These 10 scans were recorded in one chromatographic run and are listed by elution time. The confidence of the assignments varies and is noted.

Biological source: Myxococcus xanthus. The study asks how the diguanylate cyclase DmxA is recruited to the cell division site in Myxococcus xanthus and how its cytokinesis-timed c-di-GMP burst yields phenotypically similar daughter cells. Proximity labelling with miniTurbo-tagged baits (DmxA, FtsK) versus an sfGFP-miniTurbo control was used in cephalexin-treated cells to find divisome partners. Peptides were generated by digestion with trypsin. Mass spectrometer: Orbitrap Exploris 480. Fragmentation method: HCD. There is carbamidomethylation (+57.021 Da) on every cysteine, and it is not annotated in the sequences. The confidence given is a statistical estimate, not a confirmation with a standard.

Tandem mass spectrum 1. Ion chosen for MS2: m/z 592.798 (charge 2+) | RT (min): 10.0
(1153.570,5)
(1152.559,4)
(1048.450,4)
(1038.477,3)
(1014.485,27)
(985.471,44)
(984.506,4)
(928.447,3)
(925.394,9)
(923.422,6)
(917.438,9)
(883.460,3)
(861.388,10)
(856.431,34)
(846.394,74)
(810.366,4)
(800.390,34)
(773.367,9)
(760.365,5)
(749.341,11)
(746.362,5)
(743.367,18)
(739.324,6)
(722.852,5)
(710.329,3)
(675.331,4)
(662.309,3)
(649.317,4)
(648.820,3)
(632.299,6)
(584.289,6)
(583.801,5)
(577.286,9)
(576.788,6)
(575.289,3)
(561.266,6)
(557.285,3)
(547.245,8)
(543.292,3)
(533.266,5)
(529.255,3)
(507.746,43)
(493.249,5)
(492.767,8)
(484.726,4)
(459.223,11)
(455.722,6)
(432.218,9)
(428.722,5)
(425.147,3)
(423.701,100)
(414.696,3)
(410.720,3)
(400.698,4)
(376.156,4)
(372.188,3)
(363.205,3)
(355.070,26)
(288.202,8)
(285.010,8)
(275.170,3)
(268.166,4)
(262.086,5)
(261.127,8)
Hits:
  AVPAPSETEGAR (99%)
Mods: none
Chemical formula: C49H81N15O19
Share of listed intensity explained: 45%
Matched peaks:
(1153.570,5) ?
(1152.559,4) ?
(1048.450,4) ?
(1038.477,3) ?
(1014.485,27) y10
(985.471,44) ?
(984.506,4) ?
(928.447,3) ?
(925.394,9) ?
(923.422,6) ?
(917.438,9) y9
(883.460,3) ?
(861.388,10) ?
(856.431,34) ?
(846.394,74) y8
(810.366,4) ?
(800.390,34) ?
(773.367,9) ?
(760.365,5) ?
(749.341,11) y7
(746.362,5) ?
(743.367,18) ?
(739.324,6) ?
(722.852,5) ?
(710.329,3) ?
(675.331,4) ?
(662.309,3) y6
(649.317,4) ?
(648.820,3) ?
(632.299,6) ?
(584.289,6) precursor-NH3++
(583.801,5) precursor-H2O++
(577.286,9) ?
(576.788,6) ?
(575.289,3) ?
(561.266,6) ?
(557.285,3) y11++
(547.245,8) ?
(543.292,3) ?
(533.266,5) y5
(529.255,3) ?
(507.746,43) y10++
(493.249,5) ?
(492.767,8) ?
(484.726,4) ?
(459.223,11) y9++
(455.722,6) ?
(432.218,9) y4
(428.722,5) ?
(425.147,3) ?
(423.701,100) y8++
(414.696,3) y8-H2O++
(410.720,3) ?
(400.698,4) ?
(376.156,4) ?
(372.188,3) ?
(363.205,3) ?
(355.070,26) ?
(288.202,8) ?
(285.010,8) ?
(275.170,3) ?
(268.166,4) b3
(262.086,5) ?
(261.127,8) ?

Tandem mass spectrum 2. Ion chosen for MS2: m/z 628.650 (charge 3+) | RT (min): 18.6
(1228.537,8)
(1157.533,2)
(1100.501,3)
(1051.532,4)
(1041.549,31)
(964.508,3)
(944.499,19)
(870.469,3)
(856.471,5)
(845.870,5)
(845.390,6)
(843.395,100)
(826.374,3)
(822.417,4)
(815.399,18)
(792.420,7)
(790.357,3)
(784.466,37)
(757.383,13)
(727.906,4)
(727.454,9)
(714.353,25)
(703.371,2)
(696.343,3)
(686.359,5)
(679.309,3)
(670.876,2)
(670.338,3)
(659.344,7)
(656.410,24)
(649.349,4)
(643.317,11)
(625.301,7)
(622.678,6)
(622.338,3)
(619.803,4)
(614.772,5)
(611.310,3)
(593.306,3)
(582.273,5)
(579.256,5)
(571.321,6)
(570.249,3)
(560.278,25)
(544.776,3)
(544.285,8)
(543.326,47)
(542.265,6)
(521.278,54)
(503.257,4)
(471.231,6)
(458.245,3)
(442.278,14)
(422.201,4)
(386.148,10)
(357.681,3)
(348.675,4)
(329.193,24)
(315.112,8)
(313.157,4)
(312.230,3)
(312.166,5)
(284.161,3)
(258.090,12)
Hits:
  NRAEATAEPCGAITLPGR (99%)
Mods: only the fixed ones
Chemical formula: C77H130N26O27S
Share of listed intensity explained: 75%
Matched peaks:
(1228.537,8) b12
(1157.533,2) ?
(1100.501,3) ?
(1051.532,4) ?
(1041.549,31) y10
(964.508,3) ?
(944.499,19) y9
(870.469,3) ?
(856.471,5) ?
(845.870,5) ?
(845.390,6) ?
(843.395,100) b8
(826.374,3) b8-NH3
(822.417,4) ?
(815.399,18) a8
(792.420,7) ?
(790.357,3) ?
(784.466,37) y8
(757.383,13) ?
(727.906,4) ?
(727.454,9) ?
(714.353,25) b7
(703.371,2) ?
(696.343,3) b7-H2O
(686.359,5) a7
(679.309,3) ?
(670.876,2) ?
(670.338,3) ?
(659.344,7) ?
(656.410,24) y6
(649.349,4) ?
(643.317,11) b6
(625.301,7) b6-H2O
(622.678,6) ?
(622.338,3) ?
(619.803,4) ?
(614.772,5) b12++
(611.310,3) ?
(593.306,3) ?
(582.273,5) ?
(579.256,5) b11++
(571.321,6) ?
(570.249,3) b11-H2O++
(560.278,25) ?
(544.776,3) ?
(544.285,8) ?
(543.326,47) y5
(542.265,6) b5
(521.278,54) y10++
(503.257,4) ?
(471.231,6) b4
(458.245,3) ?
(442.278,14) y4
(422.201,4) b8++
(386.148,10) internal PCGA
(357.681,3) b7++
(348.675,4) b7-H2O++
(329.193,24) y3
(315.112,8) internal PCG
(313.157,4) b6-H2O++
(312.230,3) ?
(312.166,5) y3-NH3
(284.161,3) ?
(258.090,12) internal PC

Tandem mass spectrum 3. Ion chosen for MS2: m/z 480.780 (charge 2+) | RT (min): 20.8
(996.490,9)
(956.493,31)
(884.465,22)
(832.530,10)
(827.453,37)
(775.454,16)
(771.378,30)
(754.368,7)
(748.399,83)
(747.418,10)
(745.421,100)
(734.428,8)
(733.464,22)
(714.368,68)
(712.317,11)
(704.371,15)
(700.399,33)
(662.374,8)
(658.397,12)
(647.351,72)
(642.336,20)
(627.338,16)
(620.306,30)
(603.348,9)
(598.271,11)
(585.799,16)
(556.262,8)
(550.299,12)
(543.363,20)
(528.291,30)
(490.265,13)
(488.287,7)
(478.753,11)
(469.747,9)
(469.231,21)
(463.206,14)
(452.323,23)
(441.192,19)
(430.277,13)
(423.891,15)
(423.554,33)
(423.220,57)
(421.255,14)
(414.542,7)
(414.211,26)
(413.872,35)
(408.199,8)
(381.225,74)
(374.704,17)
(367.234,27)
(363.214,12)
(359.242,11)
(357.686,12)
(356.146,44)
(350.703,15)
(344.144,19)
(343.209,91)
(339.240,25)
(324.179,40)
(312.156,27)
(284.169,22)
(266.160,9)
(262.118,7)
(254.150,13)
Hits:
  VITPEFVR (99%)
Mods: none
Chemical formula: C45H73N11O12
Share of listed intensity explained: 15%
Matched peaks:
(996.490,9) ?
(956.493,31) ?
(884.465,22) ?
(832.530,10) ?
(827.453,37) ?
(775.454,16) ?
(771.378,30) ?
(754.368,7) ?
(748.399,83) y6
(747.418,10) ?
(745.421,100) ?
(734.428,8) ?
(733.464,22) ?
(714.368,68) ?
(712.317,11) ?
(704.371,15) ?
(700.399,33) ?
(662.374,8) ?
(658.397,12) ?
(647.351,72) y5
(642.336,20) ?
(627.338,16) ?
(620.306,30) ?
(603.348,9) ?
(598.271,11) ?
(585.799,16) ?
(556.262,8) ?
(550.299,12) y4
(543.363,20) ?
(528.291,30) ?
(490.265,13) ?
(488.287,7) ?
(478.753,11) ?
(469.747,9) ?
(469.231,21) ?
(463.206,14) ?
(452.323,23) ?
(441.192,19) ?
(430.277,13) ?
(423.891,15) ?
(423.554,33) ?
(423.220,57) ?
(421.255,14) y3
(414.542,7) ?
(414.211,26) ?
(413.872,35) ?
(408.199,8) ?
(381.225,74) ?
(374.704,17) y6++
(367.234,27) ?
(363.214,12) ?
(359.242,11) ?
(357.686,12) ?
(356.146,44) ?
(350.703,15) ?
(344.144,19) ?
(343.209,91) ?
(339.240,25) ?
(324.179,40) y5++
(312.156,27) ?
(284.169,22) ?
(266.160,9) ?
(262.118,7) ?
(254.150,13) ?
Likely interfering peptide: ATPDVEISFHPAR, charge 3, m/z 480.58; its peaks: y3 343.21, y5 627.34, y6 714.37, y7 827.45, y8 956.49

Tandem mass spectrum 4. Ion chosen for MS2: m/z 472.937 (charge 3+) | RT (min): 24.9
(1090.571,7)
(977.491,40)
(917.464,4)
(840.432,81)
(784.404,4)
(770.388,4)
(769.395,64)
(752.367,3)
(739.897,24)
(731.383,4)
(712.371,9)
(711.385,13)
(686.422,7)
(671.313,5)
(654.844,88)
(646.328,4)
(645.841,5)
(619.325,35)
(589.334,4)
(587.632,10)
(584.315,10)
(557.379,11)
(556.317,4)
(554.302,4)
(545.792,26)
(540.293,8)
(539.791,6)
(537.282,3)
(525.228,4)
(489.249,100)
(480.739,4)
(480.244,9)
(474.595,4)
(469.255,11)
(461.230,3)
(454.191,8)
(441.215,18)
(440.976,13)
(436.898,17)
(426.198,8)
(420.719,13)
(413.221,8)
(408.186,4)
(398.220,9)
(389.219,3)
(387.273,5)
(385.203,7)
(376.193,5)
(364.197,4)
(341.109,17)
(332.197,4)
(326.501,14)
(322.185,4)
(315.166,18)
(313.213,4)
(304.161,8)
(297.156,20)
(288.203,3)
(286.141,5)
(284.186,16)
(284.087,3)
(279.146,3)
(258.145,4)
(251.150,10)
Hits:
  ERVQAFEGIVIR (90%)
Mods: none
Chemical formula: C63H105N19O18
Share of listed intensity explained: 5%
Matched peaks:
(1090.571,7) ?
(977.491,40) ?
(917.464,4) b8
(840.432,81) ?
(784.404,4) ?
(770.388,4) ?
(769.395,64) ?
(752.367,3) ?
(739.897,24) ?
(731.383,4) b6
(712.371,9) ?
(711.385,13) ?
(686.422,7) y6
(671.313,5) ?
(654.844,88) ?
(646.328,4) ?
(645.841,5) ?
(619.325,35) ?
(589.334,4) ?
(587.632,10) ?
(584.315,10) b5
(557.379,11) y5
(556.317,4) ?
(554.302,4) ?
(545.792,26) ?
(540.293,8) ?
(539.791,6) ?
(537.282,3) ?
(525.228,4) ?
(489.249,100) ?
(480.739,4) ?
(480.244,9) ?
(474.595,4) ?
(469.255,11) ?
(461.230,3) ?
(454.191,8) ?
(441.215,18) ?
(440.976,13) ?
(436.898,17) ?
(426.198,8) ?
(420.719,13) ?
(413.221,8) ?
(408.186,4) ?
(398.220,9) ?
(389.219,3) ?
(387.273,5) y3
(385.203,7) ?
(376.193,5) ?
(364.197,4) ?
(341.109,17) ?
(332.197,4) ?
(326.501,14) ?
(322.185,4) ?
(315.166,18) ?
(313.213,4) ?
(304.161,8) ?
(297.156,20) ?
(288.203,3) y2
(286.141,5) ?
(284.186,16) ?
(284.087,3) ?
(279.146,3) ?
(258.145,4) ?
(251.150,10) ?
Likely interfering peptide: LQGDGLAFIHAGGTLHER, charge 4, m/z 473.75; its peaks: y2 304.16, y4 554.30, y6 712.37, y7 769.40, y8 840.43, y9 977.49, y10 1090.57

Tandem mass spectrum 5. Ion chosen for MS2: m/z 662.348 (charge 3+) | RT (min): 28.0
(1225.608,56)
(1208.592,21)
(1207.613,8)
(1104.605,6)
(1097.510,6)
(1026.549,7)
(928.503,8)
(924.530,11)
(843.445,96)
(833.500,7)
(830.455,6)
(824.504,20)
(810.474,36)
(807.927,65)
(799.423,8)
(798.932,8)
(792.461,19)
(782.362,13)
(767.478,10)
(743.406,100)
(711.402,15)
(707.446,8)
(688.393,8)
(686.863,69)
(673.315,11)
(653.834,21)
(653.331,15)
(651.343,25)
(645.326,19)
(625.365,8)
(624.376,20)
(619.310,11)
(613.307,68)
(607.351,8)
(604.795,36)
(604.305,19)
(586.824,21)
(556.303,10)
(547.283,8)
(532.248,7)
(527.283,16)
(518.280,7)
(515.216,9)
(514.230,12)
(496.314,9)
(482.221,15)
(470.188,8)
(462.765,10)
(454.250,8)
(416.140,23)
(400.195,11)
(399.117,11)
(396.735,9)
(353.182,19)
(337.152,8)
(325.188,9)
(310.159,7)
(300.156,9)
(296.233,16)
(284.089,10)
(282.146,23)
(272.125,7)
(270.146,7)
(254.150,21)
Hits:
  EGIAELAEGREDLTNIVR (90%)
Mods: none
Chemical formula: C83H141N25O31
Share of listed intensity explained: 37%
Matched peaks:
(1225.608,56) ?
(1208.592,21) ?
(1207.613,8) ?
(1104.605,6) ?
(1097.510,6) ?
(1026.549,7) ?
(928.503,8) y17++
(924.530,11) ?
(843.445,96) y15++
(833.500,7) ?
(830.455,6) ?
(824.504,20) ?
(810.474,36) ?
(807.927,65) y14++
(799.423,8) ?
(798.932,8) ?
(792.461,19) ?
(782.362,13) ?
(767.478,10) ?
(743.406,100) y13++
(711.402,15) ?
(707.446,8) ?
(688.393,8) ?
(686.863,69) y12++
(673.315,11) ?
(653.834,21) ?
(653.331,15) ?
(651.343,25) y11++
(645.326,19) ?
(625.365,8) ?
(624.376,20) ?
(619.310,11) ?
(613.307,68) ?
(607.351,8) ?
(604.795,36) ?
(604.305,19) ?
(586.824,21) y10++
(556.303,10) ?
(547.283,8) ?
(532.248,7) ?
(527.283,16) ?
(518.280,7) ?
(515.216,9) ?
(514.230,12) ?
(496.314,9) ?
(482.221,15) b5-H2O
(470.188,8) ?
(462.765,10) ?
(454.250,8) ?
(416.140,23) ?
(400.195,11) ?
(399.117,11) ?
(396.735,9) ?
(353.182,19) b4-H2O
(337.152,8) ?
(325.188,9) ?
(310.159,7) ?
(300.156,9) b3
(296.233,16) ?
(284.089,10) ?
(282.146,23) b3-H2O
(272.125,7) ?
(270.146,7) ?
(254.150,21) ?

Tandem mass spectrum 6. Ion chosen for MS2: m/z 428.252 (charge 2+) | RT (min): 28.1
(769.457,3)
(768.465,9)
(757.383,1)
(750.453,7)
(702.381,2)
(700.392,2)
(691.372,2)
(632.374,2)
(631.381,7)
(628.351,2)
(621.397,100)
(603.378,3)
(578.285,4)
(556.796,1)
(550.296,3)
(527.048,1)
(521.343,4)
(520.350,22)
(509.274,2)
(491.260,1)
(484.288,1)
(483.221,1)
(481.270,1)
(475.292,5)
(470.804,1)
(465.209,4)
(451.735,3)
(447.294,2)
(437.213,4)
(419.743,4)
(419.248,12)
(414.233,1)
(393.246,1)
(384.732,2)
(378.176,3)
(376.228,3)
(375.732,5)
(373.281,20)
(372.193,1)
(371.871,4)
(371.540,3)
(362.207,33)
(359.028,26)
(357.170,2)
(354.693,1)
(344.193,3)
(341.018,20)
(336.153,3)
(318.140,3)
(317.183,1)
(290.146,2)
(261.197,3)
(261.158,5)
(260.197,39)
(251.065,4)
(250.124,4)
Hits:
  SFTFILK (99%)
Mods: none
Chemical formula: C43H66N8O10
Share of listed intensity explained: 67%
Matched peaks:
(769.457,3) ?
(768.465,9) y6
(757.383,1) ?
(750.453,7) y6-H2O
(702.381,2) ?
(700.392,2) ?
(691.372,2) ?
(632.374,2) ?
(631.381,7) ?
(628.351,2) ?
(621.397,100) y5
(603.378,3) ?
(578.285,4) ?
(556.796,1) ?
(550.296,3) ?
(527.048,1) ?
(521.343,4) ?
(520.350,22) y4
(509.274,2) internal FTFI
(491.260,1) ?
(484.288,1) ?
(483.221,1) b4
(481.270,1) ?
(475.292,5) internal TFIL
(470.804,1) ?
(465.209,4) b4-H2O
(451.735,3) ?
(447.294,2) ?
(437.213,4) ?
(419.743,4) precursor-NH3++
(419.248,12) precursor-H2O++
(414.233,1) ?
(393.246,1) ?
(384.732,2) y6++
(378.176,3) ?
(376.228,3) y6-NH3++
(375.732,5) y6-H2O++
(373.281,20) y3
(372.193,1) ?
(371.871,4) ?
(371.540,3) ?
(362.207,33) internal TFI
(359.028,26) ?
(357.170,2) ?
(354.693,1) ?
(344.193,3) ?
(341.018,20) ?
(336.153,3) b3
(318.140,3) ?
(317.183,1) ?
(290.146,2) ?
(261.197,3) ?
(261.158,5) internal FI
(260.197,39) y2
(251.065,4) ?
(250.124,4) ?

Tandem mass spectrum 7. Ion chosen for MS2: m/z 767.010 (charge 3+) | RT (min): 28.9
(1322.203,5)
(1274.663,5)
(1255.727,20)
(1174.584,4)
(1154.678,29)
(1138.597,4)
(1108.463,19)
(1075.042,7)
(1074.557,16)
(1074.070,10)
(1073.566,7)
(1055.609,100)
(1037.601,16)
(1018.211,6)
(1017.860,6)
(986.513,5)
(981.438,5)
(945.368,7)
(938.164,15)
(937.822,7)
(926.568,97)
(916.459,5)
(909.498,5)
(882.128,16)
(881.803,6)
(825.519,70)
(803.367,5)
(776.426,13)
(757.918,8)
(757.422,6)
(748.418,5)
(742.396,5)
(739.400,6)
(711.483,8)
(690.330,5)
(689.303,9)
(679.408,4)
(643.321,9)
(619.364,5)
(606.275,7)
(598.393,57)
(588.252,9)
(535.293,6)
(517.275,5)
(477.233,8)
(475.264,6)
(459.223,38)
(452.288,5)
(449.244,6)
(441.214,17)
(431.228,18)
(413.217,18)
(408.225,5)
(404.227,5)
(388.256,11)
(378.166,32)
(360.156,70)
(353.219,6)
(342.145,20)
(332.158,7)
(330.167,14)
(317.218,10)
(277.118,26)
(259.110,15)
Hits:
  FAEAIGDYNPIYYDEEYAR (60%)
Matched peaks:
(1322.203,5) ?
(1274.663,5) ?
(1255.727,20) ?
(1174.584,4) ?
(1154.678,29) ?
(1138.597,4) ?
(1108.463,19) y8
(1075.042,7) ?
(1074.557,16) ?
(1074.070,10) ?
(1073.566,7) ?
(1055.609,100) ?
(1037.601,16) ?
(1018.211,6) ?
(1017.860,6) ?
(986.513,5) ?
(981.438,5) b9
(945.368,7) ?
(938.164,15) ?
(937.822,7) ?
(926.568,97) ?
(916.459,5) ?
(909.498,5) ?
(882.128,16) ?
(881.803,6) ?
(825.519,70) ?
(803.367,5) ?
(776.426,13) ?
(757.918,8) ?
(757.422,6) ?
(748.418,5) ?
(742.396,5) ?
(739.400,6) ?
(711.483,8) ?
(690.330,5) ?
(689.303,9) ?
(679.408,4) ?
(643.321,9) ?
(619.364,5) ?
(606.275,7) ?
(598.393,57) ?
(588.252,9) ?
(535.293,6) ?
(517.275,5) ?
(477.233,8) ?
(475.264,6) ?
(459.223,38) ?
(452.288,5) ?
(449.244,6) ?
(441.214,17) ?
(431.228,18) ?
(413.217,18) ?
(408.225,5) ?
(404.227,5) ?
(388.256,11) ?
(378.166,32) ?
(360.156,70) ?
(353.219,6) ?
(342.145,20) ?
(332.158,7) ?
(330.167,14) ?
(317.218,10) ?
(277.118,26) ?
(259.110,15) ?
Likely interfering peptide: EFTVETGGLPLAAVK, charge 2, m/z 766.42; its peaks: b2 277.12, y3 317.22, b3 378.17, y4 388.26, b4 477.23, y6 598.39, b5 606.28, y9 825.52, y10 926.57, y11 1055.61, y12 1154.68, y13 1255.73

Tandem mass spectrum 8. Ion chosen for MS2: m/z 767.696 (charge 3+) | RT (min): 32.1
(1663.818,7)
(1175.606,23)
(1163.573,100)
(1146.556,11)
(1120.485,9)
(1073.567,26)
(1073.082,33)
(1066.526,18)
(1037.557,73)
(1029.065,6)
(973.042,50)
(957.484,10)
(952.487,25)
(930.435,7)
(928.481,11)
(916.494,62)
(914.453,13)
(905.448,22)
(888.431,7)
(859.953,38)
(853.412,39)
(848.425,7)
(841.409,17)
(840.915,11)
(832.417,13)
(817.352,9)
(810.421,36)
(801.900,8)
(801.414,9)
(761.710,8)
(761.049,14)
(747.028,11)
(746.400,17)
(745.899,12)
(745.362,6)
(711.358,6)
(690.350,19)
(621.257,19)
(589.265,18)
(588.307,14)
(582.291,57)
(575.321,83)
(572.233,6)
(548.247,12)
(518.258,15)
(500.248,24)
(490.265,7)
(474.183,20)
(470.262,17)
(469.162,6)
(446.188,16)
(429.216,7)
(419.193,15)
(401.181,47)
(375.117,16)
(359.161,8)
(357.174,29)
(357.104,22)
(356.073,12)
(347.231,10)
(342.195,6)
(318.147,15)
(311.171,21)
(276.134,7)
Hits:
  DDSGVFPGYTVPNVYDPMISK (99%)
Mods: none
Chemical formula: C104H153N23O34S
Share of listed intensity explained: 47%
Matched peaks:
(1663.818,7) y15-NH3
(1175.606,23) ?
(1163.573,100) y10
(1146.556,11) y10-NH3
(1120.485,9) b11-H2O
(1073.567,26) ?
(1073.082,33) ?
(1066.526,18) y9
(1037.557,73) ?
(1029.065,6) ?
(973.042,50) ?
(957.484,10) ?
(952.487,25) y8
(930.435,7) ?
(928.481,11) ?
(916.494,62) ?
(914.453,13) y16++
(905.448,22) y16-H2O++
(888.431,7) ?
(859.953,38) ?
(853.412,39) y7
(848.425,7) ?
(841.409,17) ?
(840.915,11) y15++
(832.417,13) y15-NH3++
(817.352,9) ?
(810.421,36) ?
(801.900,8) ?
(801.414,9) ?
(761.710,8) ?
(761.049,14) ?
(747.028,11) ?
(746.400,17) ?
(745.899,12) ?
(745.362,6) ?
(711.358,6) ?
(690.350,19) y6
(621.257,19) b6
(589.265,18) internal PNVYD
(588.307,14) ?
(582.291,57) y10++
(575.321,83) y5
(572.233,6) ?
(548.247,12) ?
(518.258,15) internal PGYTV
(500.248,24) ?
(490.265,7) ?
(474.183,20) b5
(470.262,17) ?
(469.162,6) ?
(446.188,16) a5
(429.216,7) internal PMIS
(419.193,15) internal PGYT
(401.181,47) ?
(375.117,16) b4
(359.161,8) ?
(357.174,29) ?
(357.104,22) b4-H2O
(356.073,12) ?
(347.231,10) y3
(342.195,6) ?
(318.147,15) internal PGY
(311.171,21) internal VPN
(276.134,7) ?

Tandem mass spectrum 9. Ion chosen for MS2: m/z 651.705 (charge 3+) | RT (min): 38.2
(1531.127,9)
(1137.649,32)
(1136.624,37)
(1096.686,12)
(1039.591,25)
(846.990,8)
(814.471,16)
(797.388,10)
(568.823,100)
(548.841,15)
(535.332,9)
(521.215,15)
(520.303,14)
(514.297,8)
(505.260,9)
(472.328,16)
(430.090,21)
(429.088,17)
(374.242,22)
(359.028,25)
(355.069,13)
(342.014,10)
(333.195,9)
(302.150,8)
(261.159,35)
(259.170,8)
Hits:
  LFLLMAQPPQENVLALR (90%)
Mods: none
Chemical formula: C90H149N23O23S
Share of listed intensity explained: 54%
Matched peaks:
(1531.127,9) ?
(1137.649,32) ?
(1136.624,37) y10
(1096.686,12) ?
(1039.591,25) y9
(846.990,8) y15++
(814.471,16) y7
(797.388,10) ?
(568.823,100) y10++
(548.841,15) ?
(535.332,9) ?
(521.215,15) ?
(520.303,14) y9++
(514.297,8) ?
(505.260,9) ?
(472.328,16) y4
(430.090,21) ?
(429.088,17) ?
(374.242,22) b3
(359.028,25) ?
(355.069,13) ?
(342.014,10) ?
(333.195,9) ?
(302.150,8) ?
(261.159,35) b2
(259.170,8) ?

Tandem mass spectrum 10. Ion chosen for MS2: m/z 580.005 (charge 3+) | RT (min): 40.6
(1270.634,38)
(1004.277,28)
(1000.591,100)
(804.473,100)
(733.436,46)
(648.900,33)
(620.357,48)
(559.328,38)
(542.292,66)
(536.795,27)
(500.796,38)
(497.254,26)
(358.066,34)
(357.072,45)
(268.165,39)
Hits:
  SQGVAVPVPVALFLGQR (90%)
Mods: none
Chemical formula: C80H132N22O21
Share of listed intensity explained: 62%
Matched peaks:
(1270.634,38) ?
(1004.277,28) ?
(1000.591,100) y9
(804.473,100) y7
(733.436,46) y6
(648.900,33) ?
(620.357,48) y5
(559.328,38) ?
(542.292,66) b6
(536.795,27) ?
(500.796,38) y9++
(497.254,26) ?
(358.066,34) ?
(357.072,45) ?
(268.165,39) internal AVP